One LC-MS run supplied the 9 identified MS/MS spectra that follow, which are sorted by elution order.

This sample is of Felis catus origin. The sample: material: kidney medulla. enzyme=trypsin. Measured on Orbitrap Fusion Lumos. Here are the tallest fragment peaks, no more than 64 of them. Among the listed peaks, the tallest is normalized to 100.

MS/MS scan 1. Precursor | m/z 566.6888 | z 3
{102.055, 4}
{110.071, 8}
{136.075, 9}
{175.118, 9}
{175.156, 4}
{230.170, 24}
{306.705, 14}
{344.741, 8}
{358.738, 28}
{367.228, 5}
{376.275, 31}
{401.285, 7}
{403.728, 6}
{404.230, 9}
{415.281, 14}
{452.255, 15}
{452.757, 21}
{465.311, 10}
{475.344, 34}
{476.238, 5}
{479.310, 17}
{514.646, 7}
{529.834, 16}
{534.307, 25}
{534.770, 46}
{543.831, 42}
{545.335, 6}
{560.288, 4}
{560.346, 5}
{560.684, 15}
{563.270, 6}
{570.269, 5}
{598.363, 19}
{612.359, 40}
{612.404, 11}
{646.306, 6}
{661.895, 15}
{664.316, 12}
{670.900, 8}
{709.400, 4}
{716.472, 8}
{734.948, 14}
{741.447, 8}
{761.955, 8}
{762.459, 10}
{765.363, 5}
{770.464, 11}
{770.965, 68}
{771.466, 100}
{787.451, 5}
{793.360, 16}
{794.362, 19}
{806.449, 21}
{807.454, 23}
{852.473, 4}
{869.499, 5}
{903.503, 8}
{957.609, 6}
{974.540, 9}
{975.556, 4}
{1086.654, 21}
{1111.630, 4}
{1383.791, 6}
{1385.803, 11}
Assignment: (tmt)-K(tmt)EIQEHVK(tmt)
Estimated confidence: firm, 99%
Monoisotopic mass: 1697.0444 Da
Precursor neutral mass: 1697.045 Da
Residues whose order the peaks leave open: none
Fragment assignments:
{102.055, 4} "imm(E)"
{110.071, 8} "imm(H)"
{136.075, 9} "?"
{175.118, 9} "?"
{175.156, 4} "?"
{230.170, 24} "whole tag"
{306.705, 14} "y3++"
{344.741, 8} "?"
{358.738, 28} "b2++"
{367.228, 5} "?"
{376.275, 31} "y1"
{401.285, 7} "?"
{403.728, 6} "?"
{404.230, 9} "?"
{415.281, 14} "b3++"
{452.255, 15} "?"
{452.757, 21} "?"
{465.311, 10} "?"
{475.344, 34} "y2"
{476.238, 5} "?"
{479.310, 17} "b4++"
{514.646, 7} "?"
{529.834, 16} "?"
{534.307, 25} "?"
{534.770, 46} "?"
{543.831, 42} "b5++"
{545.335, 6} "?"
{560.288, 4} "?"
{560.346, 5} "?"
{560.684, 15} "parent-H2O+++"
{563.270, 6} "?"
{570.269, 5} "?"
{598.363, 19} "?"
{612.359, 40} "b6++"
{612.404, 11} "y3"
{646.306, 6} "?"
{661.895, 15} "b7++"
{664.316, 12} "?"
{670.900, 8} "?"
{709.400, 4} "?"
{716.472, 8} "b2"
{734.948, 14} "?"
{741.447, 8} "y4"
{761.955, 8} "?"
{762.459, 10} "?"
{765.363, 5} "?"
{770.464, 11} "?"
{770.965, 68} "?"
{771.466, 100} "?"
{787.451, 5} "?"
{793.360, 16} "?"
{794.362, 19} "?"
{806.449, 21} "?"
{807.454, 23} "?"
{852.473, 4} "y5-NH3"
{869.499, 5} "y5"
{903.503, 8} "?"
{957.609, 6} "b4"
{974.540, 9} "?"
{975.556, 4} "?"
{1086.654, 21} "b5"
{1111.630, 4} "y7"
{1383.791, 6} "?"
{1385.803, 11} "?"

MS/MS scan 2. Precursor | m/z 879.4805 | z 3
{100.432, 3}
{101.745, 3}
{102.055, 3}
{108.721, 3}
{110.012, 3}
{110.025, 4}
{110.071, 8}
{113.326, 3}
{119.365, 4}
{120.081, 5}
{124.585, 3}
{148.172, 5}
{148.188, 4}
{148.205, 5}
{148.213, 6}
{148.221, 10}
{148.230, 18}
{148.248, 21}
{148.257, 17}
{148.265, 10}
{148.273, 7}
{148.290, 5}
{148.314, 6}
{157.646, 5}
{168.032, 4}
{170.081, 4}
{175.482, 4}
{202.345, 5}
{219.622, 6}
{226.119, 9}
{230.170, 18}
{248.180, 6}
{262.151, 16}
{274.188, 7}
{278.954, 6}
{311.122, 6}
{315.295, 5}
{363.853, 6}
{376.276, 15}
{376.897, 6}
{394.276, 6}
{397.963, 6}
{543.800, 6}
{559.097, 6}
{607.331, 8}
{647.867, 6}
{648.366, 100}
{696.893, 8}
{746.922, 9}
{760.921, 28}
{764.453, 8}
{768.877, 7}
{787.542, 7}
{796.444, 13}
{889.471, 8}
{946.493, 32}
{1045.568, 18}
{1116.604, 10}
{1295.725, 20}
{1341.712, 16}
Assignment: (tmt)-K(tmt)TVTYEDPQAVGGLASALDSR
Estimated confidence: good, 90%
Monoisotopic mass: 2635.4223 Da
Precursor neutral mass: 2635.420 Da
Residues whose order the peaks leave open: K1-V3, T4-D7, G13-D19, S20-R21
Fragment assignments:
{100.432, 3} "?"
{101.745, 3} "?"
{102.055, 3} "imm(E)"
{108.721, 3} "?"
{110.012, 3} "?"
{110.025, 4} "?"
{110.071, 8} "?"
{113.326, 3} "?"
{119.365, 4} "?"
{120.081, 5} "?"
{124.585, 3} "?"
{148.172, 5} "?"
{148.188, 4} "?"
{148.205, 5} "?"
{148.213, 6} "?"
{148.221, 10} "?"
{148.230, 18} "?"
{148.248, 21} "?"
{148.257, 17} "?"
{148.265, 10} "?"
{148.273, 7} "?"
{148.290, 5} "?"
{148.314, 6} "?"
{157.646, 5} "?"
{168.032, 4} "?"
{170.081, 4} "?"
{175.482, 4} "?"
{202.345, 5} "?"
{219.622, 6} "?"
{226.119, 9} "int. PQ"
{230.170, 18} "whole tag"
{248.180, 6} "?"
{262.151, 16} "y2"
{274.188, 7} "?"
{278.954, 6} "?"
{311.122, 6} "?"
{315.295, 5} "?"
{363.853, 6} "?"
{376.276, 15} "?"
{376.897, 6} "?"
{394.276, 6} "b3++"
{397.963, 6} "?"
{543.800, 6} "?"
{559.097, 6} "?"
{607.331, 8} "?"
{647.867, 6} "?"
{648.366, 100} "b7++"
{696.893, 8} "b8++"
{746.922, 9} "?"
{760.921, 28} "b9++"
{764.453, 8} "?"
{768.877, 7} "?"
{787.542, 7} "b3"
{796.444, 13} "b10++"
{889.471, 8} "y9"
{946.493, 32} "y10"
{1045.568, 18} "y11"
{1116.604, 10} "y12"
{1295.725, 20} "b7"
{1341.712, 16} "y14"

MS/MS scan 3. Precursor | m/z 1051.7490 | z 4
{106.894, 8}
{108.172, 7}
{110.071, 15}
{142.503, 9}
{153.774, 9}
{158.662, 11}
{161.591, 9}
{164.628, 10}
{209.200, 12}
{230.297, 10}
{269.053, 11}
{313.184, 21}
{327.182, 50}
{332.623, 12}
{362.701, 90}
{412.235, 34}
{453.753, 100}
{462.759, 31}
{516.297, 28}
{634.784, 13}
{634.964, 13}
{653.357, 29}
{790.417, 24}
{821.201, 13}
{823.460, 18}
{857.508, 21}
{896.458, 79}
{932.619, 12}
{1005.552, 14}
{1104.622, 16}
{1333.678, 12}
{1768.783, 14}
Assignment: (tmt)-ASAGHAVTIAQDDGGADDWETDPDFVNDVSEK(tmt)EQR
Estimated confidence: good, 90%
Monoisotopic mass: 4202.9670 Da
Precursor neutral mass: 4202.967 Da
Residues whose order the peaks leave open: A1-G4, I9-D22, P23-D24, F25-D28, S30-R35
Fragment assignments:
{106.894, 8} "?"
{108.172, 7} "?"
{110.071, 15} "imm(H)"
{142.503, 9} "?"
{153.774, 9} "?"
{158.662, 11} "?"
{161.591, 9} "?"
{164.628, 10} "?"
{209.200, 12} "?"
{230.297, 10} "?"
{269.053, 11} "?"
{313.184, 21} "int. IAQ"
{327.182, 50} "b5++"
{332.623, 12} "?"
{362.701, 90} "b6++"
{412.235, 34} "b7++"
{453.753, 100} "b8-H2O++"
{462.759, 31} "b8++"
{516.297, 28} "b4"
{634.784, 13} "?"
{634.964, 13} "?"
{653.357, 29} "b5"
{790.417, 24} "y11++"
{821.201, 13} "?"
{823.460, 18} "b7"
{857.508, 21} "?"
{896.458, 79} "y13++"
{932.619, 12} "?"
{1005.552, 14} "y6"
{1104.622, 16} "y7"
{1333.678, 12} "?"
{1768.783, 14} "?"

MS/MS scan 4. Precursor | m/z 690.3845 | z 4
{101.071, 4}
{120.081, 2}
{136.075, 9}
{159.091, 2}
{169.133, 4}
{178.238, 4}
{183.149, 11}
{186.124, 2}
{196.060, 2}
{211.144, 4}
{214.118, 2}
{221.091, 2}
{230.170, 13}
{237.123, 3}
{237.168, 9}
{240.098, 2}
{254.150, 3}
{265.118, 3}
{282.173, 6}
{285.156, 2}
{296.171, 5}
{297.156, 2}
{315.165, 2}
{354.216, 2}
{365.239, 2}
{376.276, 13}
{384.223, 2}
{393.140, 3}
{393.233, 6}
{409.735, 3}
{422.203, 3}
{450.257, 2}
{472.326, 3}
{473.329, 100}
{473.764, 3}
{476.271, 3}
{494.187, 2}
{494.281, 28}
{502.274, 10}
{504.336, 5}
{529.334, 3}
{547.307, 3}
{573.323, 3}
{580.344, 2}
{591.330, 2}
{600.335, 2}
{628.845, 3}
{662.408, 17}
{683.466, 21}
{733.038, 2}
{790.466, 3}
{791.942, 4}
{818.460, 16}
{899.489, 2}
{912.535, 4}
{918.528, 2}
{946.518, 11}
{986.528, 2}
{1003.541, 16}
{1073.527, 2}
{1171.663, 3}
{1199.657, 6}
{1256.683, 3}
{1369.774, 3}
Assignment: (tmt)-YTPVQQGPVGINVTYGGDPIPK(tmt)
Estimated confidence: firm, 99%
Monoisotopic mass: 2757.5107 Da
Precursor neutral mass: 2757.509 Da
Residues whose order the peaks leave open: V4-Q5, P8-V9, N12-Y15, G16-D18, P19-I20
Fragment assignments:
{101.071, 4} "imm(Q)"
{120.081, 2} "?"
{136.075, 9} "imm(Y)"
{159.091, 2} "?"
{169.133, 4} "?"
{178.238, 4} "?"
{183.149, 11} "int. PI-CO"
{186.124, 2} "int. NV-CO"
{196.060, 2} "?"
{211.144, 4} "int. PI"
{214.118, 2} "int. NV"
{221.091, 2} "int. YG"
{230.170, 13} "whole tag"
{237.123, 3} "int. TY-CO"
{237.168, 9} "y2++"
{240.098, 2} "?"
{254.150, 3} "int. GPV"
{265.118, 3} "int. TY"
{282.173, 6} "?"
{285.156, 2} "int. GIN"
{296.171, 5} "?"
{297.156, 2} "int. NVT-H2O"
{315.165, 2} "int. NVT"
{354.216, 2} "?"
{365.239, 2} "a1"
{376.276, 13} "y1"
{384.223, 2} "int. VGIN"
{393.140, 3} "int. YGGD"
{393.233, 6} "b1"
{409.735, 3} "?"
{422.203, 3} "?"
{450.257, 2} "?"
{472.326, 3} "?"
{473.329, 100} "y2"
{473.764, 3} "?"
{476.271, 3} "b2-H2O"
{494.187, 2} "?"
{494.281, 28} "b2"
{502.274, 10} "?"
{504.336, 5} "?"
{529.334, 3} "?"
{547.307, 3} "?"
{573.323, 3} "b3-H2O"
{580.344, 2} "int. PVGINV"
{591.330, 2} "b3"
{600.335, 2} "?"
{628.845, 3} "?"
{662.408, 17} "?"
{683.466, 21} "y4"
{733.038, 2} "?"
{790.466, 3} "a5"
{791.942, 4} "?"
{818.460, 16} "b5"
{899.489, 2} "?"
{912.535, 4} "y7"
{918.528, 2} "a6"
{946.518, 11} "b6"
{986.528, 2} "?"
{1003.541, 16} "b7"
{1073.527, 2} "?"
{1171.663, 3} "a9"
{1199.657, 6} "b9"
{1256.683, 3} "b10"
{1369.774, 3} "b11"

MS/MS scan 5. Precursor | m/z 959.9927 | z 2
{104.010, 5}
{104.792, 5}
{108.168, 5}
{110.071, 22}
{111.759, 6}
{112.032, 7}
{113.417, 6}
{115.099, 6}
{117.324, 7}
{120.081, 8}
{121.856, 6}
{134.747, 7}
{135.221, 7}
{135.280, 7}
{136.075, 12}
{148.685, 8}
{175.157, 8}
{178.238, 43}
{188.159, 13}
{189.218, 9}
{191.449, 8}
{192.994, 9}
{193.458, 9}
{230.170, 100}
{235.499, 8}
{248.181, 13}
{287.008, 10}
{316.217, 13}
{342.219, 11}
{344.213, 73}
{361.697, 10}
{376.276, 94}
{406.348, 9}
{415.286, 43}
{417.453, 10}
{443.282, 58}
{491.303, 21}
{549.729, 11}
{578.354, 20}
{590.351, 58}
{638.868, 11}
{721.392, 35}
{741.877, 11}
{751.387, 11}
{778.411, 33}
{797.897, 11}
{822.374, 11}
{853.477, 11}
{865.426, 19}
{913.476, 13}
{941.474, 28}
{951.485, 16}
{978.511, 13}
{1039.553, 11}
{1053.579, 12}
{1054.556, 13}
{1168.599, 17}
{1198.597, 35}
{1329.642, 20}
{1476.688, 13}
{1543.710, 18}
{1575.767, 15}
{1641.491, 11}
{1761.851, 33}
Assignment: (tmt)-NVFMGYLNMEDK(tmt)
Estimated confidence: firm, 99%
Monoisotopic mass: 1917.9734 Da
Precursor neutral mass: 1917.971 Da
Residues whose order the peaks leave open: M9-E10
Fragment assignments:
{104.010, 5} "?"
{104.792, 5} "?"
{108.168, 5} "?"
{110.071, 22} "?"
{111.759, 6} "?"
{112.032, 7} "?"
{113.417, 6} "?"
{115.099, 6} "?"
{117.324, 7} "?"
{120.081, 8} "imm(F)"
{121.856, 6} "?"
{134.747, 7} "?"
{135.221, 7} "?"
{135.280, 7} "?"
{136.075, 12} "imm(Y)"
{148.685, 8} "?"
{175.157, 8} "?"
{178.238, 43} "?"
{188.159, 13} "?"
{189.218, 9} "?"
{191.449, 8} "?"
{192.994, 9} "?"
{193.458, 9} "?"
{230.170, 100} "whole tag"
{235.499, 8} "?"
{248.181, 13} "?"
{287.008, 10} "?"
{316.217, 13} "a1"
{342.219, 11} "?"
{344.213, 73} "b1"
{361.697, 10} "?"
{376.276, 94} "y1"
{406.348, 9} "?"
{415.286, 43} "a2"
{417.453, 10} "?"
{443.282, 58} "b2"
{491.303, 21} "y2"
{549.729, 11} "?"
{578.354, 20} "?"
{590.351, 58} "b3"
{638.868, 11} "?"
{721.392, 35} "b4"
{741.877, 11} "?"
{751.387, 11} "y4"
{778.411, 33} "b5"
{797.897, 11} "?"
{822.374, 11} "?"
{853.477, 11} "?"
{865.426, 19} "y5"
{913.476, 13} "a6"
{941.474, 28} "b6"
{951.485, 16} "parent-NH3++"
{978.511, 13} "y6"
{1039.553, 11} "?"
{1053.579, 12} "?"
{1054.556, 13} "b7"
{1168.599, 17} "b8"
{1198.597, 35} "y8"
{1329.642, 20} "y9"
{1476.688, 13} "?"
{1543.710, 18} "b11"
{1575.767, 15} "y11"
{1641.491, 11} "?"
{1761.851, 33} "?"

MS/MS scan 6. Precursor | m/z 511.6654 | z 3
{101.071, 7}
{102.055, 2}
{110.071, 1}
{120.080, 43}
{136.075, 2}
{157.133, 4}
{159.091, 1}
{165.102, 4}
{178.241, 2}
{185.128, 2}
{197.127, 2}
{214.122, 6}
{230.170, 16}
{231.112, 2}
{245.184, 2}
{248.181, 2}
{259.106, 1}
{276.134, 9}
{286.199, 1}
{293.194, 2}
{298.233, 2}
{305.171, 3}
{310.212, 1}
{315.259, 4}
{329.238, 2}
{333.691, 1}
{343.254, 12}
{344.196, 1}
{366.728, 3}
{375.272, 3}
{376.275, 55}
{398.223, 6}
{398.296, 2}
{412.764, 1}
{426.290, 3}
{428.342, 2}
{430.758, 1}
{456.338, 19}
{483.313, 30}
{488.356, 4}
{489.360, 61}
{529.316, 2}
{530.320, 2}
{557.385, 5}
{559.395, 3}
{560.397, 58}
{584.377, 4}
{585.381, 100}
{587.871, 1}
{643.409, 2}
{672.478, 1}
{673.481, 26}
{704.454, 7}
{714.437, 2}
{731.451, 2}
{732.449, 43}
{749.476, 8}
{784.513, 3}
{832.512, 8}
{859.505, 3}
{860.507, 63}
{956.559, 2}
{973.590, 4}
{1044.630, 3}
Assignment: (tmt)-LLEFQLALK(tmt)
Estimated confidence: firm, 99%
Monoisotopic mass: 1531.9743 Da
Precursor neutral mass: 1531.974 Da
Residues whose order the peaks leave open: none
Fragment assignments:
{101.071, 7} "imm(Q)"
{102.055, 2} "imm(E)"
{110.071, 1} "?"
{120.080, 43} "imm(F)"
{136.075, 2} "?"
{157.133, 4} "int. LA-CO"
{159.091, 1} "?"
{165.102, 4} "?"
{178.241, 2} "?"
{185.128, 2} "int. LA"
{197.127, 2} "?"
{214.122, 6} "?"
{230.170, 16} "whole tag"
{231.112, 2} "?"
{245.184, 2} "y2++"
{248.181, 2} "?"
{259.106, 1} "?"
{276.134, 9} "int. FQ"
{286.199, 1} "?"
{293.194, 2} "?"
{298.233, 2} "?"
{305.171, 3} "?"
{310.212, 1} "?"
{315.259, 4} "a1"
{329.238, 2} "?"
{333.691, 1} "?"
{343.254, 12} "b1"
{344.196, 1} "?"
{366.728, 3} "?"
{375.272, 3} "?"
{376.275, 55} "y1"
{398.223, 6} "?"
{398.296, 2} "?"
{412.764, 1} "?"
{426.290, 3} "?"
{428.342, 2} "a2"
{430.758, 1} "?"
{456.338, 19} "b2"
{483.313, 30} "?"
{488.356, 4} "?"
{489.360, 61} "y2"
{529.316, 2} "?"
{530.320, 2} "y7-H2O++"
{557.385, 5} "a3"
{559.395, 3} "?"
{560.397, 58} "y3"
{584.377, 4} "?"
{585.381, 100} "b3"
{587.871, 1} "?"
{643.409, 2} "?"
{672.478, 1} "?"
{673.481, 26} "y4"
{704.454, 7} "a4"
{714.437, 2} "b4-H2O"
{731.451, 2} "?"
{732.449, 43} "b4"
{749.476, 8} "?"
{784.513, 3} "y5-NH3"
{832.512, 8} "a5"
{859.505, 3} "?"
{860.507, 63} "b5"
{956.559, 2} "b6-NH3"
{973.590, 4} "b6"
{1044.630, 3} "b7"

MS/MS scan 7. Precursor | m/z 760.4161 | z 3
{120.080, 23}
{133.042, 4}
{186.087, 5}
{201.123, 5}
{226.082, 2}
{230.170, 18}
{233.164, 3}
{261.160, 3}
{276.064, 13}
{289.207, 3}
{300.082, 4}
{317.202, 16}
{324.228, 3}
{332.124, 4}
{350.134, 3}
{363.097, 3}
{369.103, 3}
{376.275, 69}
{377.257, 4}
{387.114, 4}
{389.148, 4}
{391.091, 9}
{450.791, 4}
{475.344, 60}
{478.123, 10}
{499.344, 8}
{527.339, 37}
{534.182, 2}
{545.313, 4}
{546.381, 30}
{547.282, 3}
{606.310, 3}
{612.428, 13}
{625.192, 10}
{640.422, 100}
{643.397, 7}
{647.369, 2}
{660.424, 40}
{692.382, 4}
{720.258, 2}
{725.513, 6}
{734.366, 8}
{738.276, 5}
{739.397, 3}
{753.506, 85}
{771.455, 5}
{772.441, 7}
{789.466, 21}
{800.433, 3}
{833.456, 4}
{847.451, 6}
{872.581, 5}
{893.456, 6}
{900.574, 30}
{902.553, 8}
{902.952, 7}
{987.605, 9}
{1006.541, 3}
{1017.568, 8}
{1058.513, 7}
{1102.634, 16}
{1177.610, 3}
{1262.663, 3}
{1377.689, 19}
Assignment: (tmt)-SPLIIFSDC(cam)DLENAVK(tmt)
Estimated confidence: firm, 99%
Monoisotopic mass: 2278.2285 Da
Precursor neutral mass: 2278.226 Da
Residues whose order the peaks leave open: P2-L3
Fragment assignments:
{120.080, 23} "imm(F)"
{133.042, 4} "imm(C(cam))"
{186.087, 5} "int. NA"
{201.123, 5} "?"
{226.082, 2} "?"
{230.170, 18} "whole tag"
{233.164, 3} "int. IF-CO"
{261.160, 3} "int. IF"
{276.064, 13} "int. DC(cam)"
{289.207, 3} "a1"
{300.082, 4} "?"
{317.202, 16} "b1"
{324.228, 3} "int. PLI"
{332.124, 4} "int. FSD-H2O"
{350.134, 3} "int. FSD"
{363.097, 3} "int. SDC(cam)"
{369.103, 3} "?"
{376.275, 69} "y1"
{377.257, 4} "?"
{387.114, 4} "?"
{389.148, 4} "int. C(cam)DL"
{391.091, 9} "int. DC(cam)D"
{450.791, 4} "?"
{475.344, 60} "y2"
{478.123, 10} "int. SDC(cam)D"
{499.344, 8} "a3"
{527.339, 37} "b3"
{534.182, 2} "?"
{545.313, 4} "?"
{546.381, 30} "y3"
{547.282, 3} "?"
{606.310, 3} "?"
{612.428, 13} "a4"
{625.192, 10} "?"
{640.422, 100} "b4"
{643.397, 7} "y4-NH3"
{647.369, 2} "?"
{660.424, 40} "y4"
{692.382, 4} "?"
{720.258, 2} "?"
{725.513, 6} "a5"
{734.366, 8} "?"
{738.276, 5} "?"
{739.397, 3} "?"
{753.506, 85} "b5"
{771.455, 5} "y5-H2O"
{772.441, 7} "y5-NH3"
{789.466, 21} "y5"
{800.433, 3} "?"
{833.456, 4} "?"
{847.451, 6} "?"
{872.581, 5} "a6"
{893.456, 6} "?"
{900.574, 30} "b6"
{902.553, 8} "y6"
{902.952, 7} "?"
{987.605, 9} "b7"
{1006.541, 3} "?"
{1017.568, 8} "y7"
{1058.513, 7} "?"
{1102.634, 16} "b8"
{1177.610, 3} "y8"
{1262.663, 3} "b9"
{1377.689, 19} "b10"

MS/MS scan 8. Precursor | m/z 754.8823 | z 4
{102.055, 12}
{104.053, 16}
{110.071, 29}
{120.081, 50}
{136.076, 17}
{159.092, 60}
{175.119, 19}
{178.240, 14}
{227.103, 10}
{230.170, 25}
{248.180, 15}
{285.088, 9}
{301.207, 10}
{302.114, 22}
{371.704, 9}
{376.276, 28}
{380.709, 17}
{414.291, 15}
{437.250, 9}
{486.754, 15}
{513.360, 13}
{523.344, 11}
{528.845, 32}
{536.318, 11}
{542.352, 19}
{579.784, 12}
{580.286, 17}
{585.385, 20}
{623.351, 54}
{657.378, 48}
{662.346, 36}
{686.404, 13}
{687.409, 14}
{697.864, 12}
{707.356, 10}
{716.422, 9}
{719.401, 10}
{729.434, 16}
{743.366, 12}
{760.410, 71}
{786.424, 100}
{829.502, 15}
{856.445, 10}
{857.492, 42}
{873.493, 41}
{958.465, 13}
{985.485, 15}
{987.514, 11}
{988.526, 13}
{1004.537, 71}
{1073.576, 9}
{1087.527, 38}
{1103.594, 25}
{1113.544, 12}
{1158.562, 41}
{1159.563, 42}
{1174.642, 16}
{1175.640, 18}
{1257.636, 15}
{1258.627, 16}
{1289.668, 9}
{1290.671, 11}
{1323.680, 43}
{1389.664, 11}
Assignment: (tmt)-LVATDGAFSMDGDIAPLQEIC(cam)HLASR
Estimated confidence: good, 90%
Monoisotopic mass: 3015.4997 Da
Precursor neutral mass: 3015.500 Da
Residues whose order the peaks leave open: L1-A3, T4-D5, G6-A7, F8-I14, P16-L17, C21-S25
Fragment assignments:
{102.055, 12} "imm(E)"
{104.053, 16} "imm(M)"
{110.071, 29} "imm(H)"
{120.081, 50} "imm(F)"
{136.076, 17} "?"
{159.092, 60} "?"
{175.119, 19} "y1"
{178.240, 14} "?"
{227.103, 10} "?"
{230.170, 25} "whole tag"
{248.180, 15} "?"
{285.088, 9} "?"
{301.207, 10} "?"
{302.114, 22} "?"
{371.704, 9} "?"
{376.276, 28} "?"
{380.709, 17} "?"
{414.291, 15} "?"
{437.250, 9} "?"
{486.754, 15} "?"
{513.360, 13} "b3"
{523.344, 11} "?"
{528.845, 32} "?"
{536.318, 11} "?"
{542.352, 19} "?"
{579.784, 12} "?"
{580.286, 17} "?"
{585.385, 20} "?"
{623.351, 54} "?"
{657.378, 48} "?"
{662.346, 36} "y11++"
{686.404, 13} "?"
{687.409, 14} "?"
{697.864, 12} "y12++"
{707.356, 10} "?"
{716.422, 9} "?"
{719.401, 10} "?"
{729.434, 16} "b5"
{743.366, 12} "y6"
{760.410, 71} "?"
{786.424, 100} "?"
{829.502, 15} "a7"
{856.445, 10} "y7"
{857.492, 42} "b7"
{873.493, 41} "?"
{958.465, 13} "?"
{985.485, 15} "y8"
{987.514, 11} "?"
{988.526, 13} "?"
{1004.537, 71} "?"
{1073.576, 9} "b9-H2O"
{1087.527, 38} "?"
{1103.594, 25} "?"
{1113.544, 12} "y9"
{1158.562, 41} "?"
{1159.563, 42} "?"
{1174.642, 16} "?"
{1175.640, 18} "?"
{1257.636, 15} "?"
{1258.627, 16} "?"
{1289.668, 9} "?"
{1290.671, 11} "?"
{1323.680, 43} "y11"
{1389.664, 11} "?"

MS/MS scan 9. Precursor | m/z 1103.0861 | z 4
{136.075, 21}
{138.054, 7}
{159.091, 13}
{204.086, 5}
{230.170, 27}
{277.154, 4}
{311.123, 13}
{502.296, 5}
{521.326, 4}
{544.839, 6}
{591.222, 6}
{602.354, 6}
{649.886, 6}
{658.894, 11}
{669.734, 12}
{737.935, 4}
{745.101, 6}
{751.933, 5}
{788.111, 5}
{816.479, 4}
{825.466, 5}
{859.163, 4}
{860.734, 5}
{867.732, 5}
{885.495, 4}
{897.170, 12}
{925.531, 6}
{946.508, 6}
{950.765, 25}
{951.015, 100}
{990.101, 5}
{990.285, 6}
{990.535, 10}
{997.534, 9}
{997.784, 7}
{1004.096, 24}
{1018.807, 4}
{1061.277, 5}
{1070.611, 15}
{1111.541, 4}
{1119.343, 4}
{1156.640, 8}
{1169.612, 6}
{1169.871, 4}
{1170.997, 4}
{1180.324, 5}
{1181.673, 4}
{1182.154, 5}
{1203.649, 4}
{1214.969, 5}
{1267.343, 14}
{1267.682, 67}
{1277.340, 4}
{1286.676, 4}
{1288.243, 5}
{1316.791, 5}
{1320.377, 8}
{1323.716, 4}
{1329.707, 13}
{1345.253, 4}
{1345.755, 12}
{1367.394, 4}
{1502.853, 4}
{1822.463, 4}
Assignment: (tmt)-SAEK(tmt)EISLWFK(tmt)PEELVDYK(tmt)PC(cam)AFDWIYE
Estimated confidence: good, 90%
Monoisotopic mass: 4408.3153 Da
Precursor neutral mass: 4408.315 Da
Residues whose order the peaks leave open: S1-E5, I6-S7, P12-E13, L15-D17, Y18-K19, P20-D24, W25-I26, Y27-E28
Fragment assignments:
{136.075, 21} "imm(Y)"
{138.054, 7} "?"
{159.091, 13} "imm(W)"
{204.086, 5} "?"
{230.170, 27} "whole tag"
{277.154, 4} "?"
{311.123, 13} "y2"
{502.296, 5} "b5++"
{521.326, 4} "?"
{544.839, 6} "?"
{591.222, 6} "int. PC(cam)AFD"
{602.354, 6} "b7++"
{649.886, 6} "b8-H2O++"
{658.894, 11} "b8++"
{669.734, 12} "b11+++"
{737.935, 4} "?"
{745.101, 6} "b13+++"
{751.933, 5} "b9++"
{788.111, 5} "b14+++"
{816.479, 4} "?"
{825.466, 5} "b10++"
{859.163, 4} "?"
{860.734, 5} "?"
{867.732, 5} "?"
{885.495, 4} "?"
{897.170, 12} "b17+++"
{925.531, 6} "?"
{946.508, 6} "?"
{950.765, 25} "?"
{951.015, 100} "?"
{990.101, 5} "?"
{990.285, 6} "?"
{990.535, 10} "?"
{997.534, 9} "?"
{997.784, 7} "?"
{1004.096, 24} "b11++"
{1018.807, 4} "?"
{1061.277, 5} "?"
{1070.611, 15} "b19+++"
{1111.541, 4} "?"
{1119.343, 4} "?"
{1156.640, 8} "?"
{1169.612, 6} "?"
{1169.871, 4} "?"
{1170.997, 4} "?"
{1180.324, 5} "?"
{1181.673, 4} "b14++"
{1182.154, 5} "?"
{1203.649, 4} "?"
{1214.969, 5} "?"
{1267.343, 14} "b24+++"
{1267.682, 67} "?"
{1277.340, 4} "?"
{1286.676, 4} "?"
{1288.243, 5} "?"
{1316.791, 5} "b8"
{1320.377, 8} "?"
{1323.716, 4} "?"
{1329.707, 13} "?"
{1345.253, 4} "b17++"
{1345.755, 12} "?"
{1367.394, 4} "?"
{1502.853, 4} "b9"
{1822.463, 4} "?"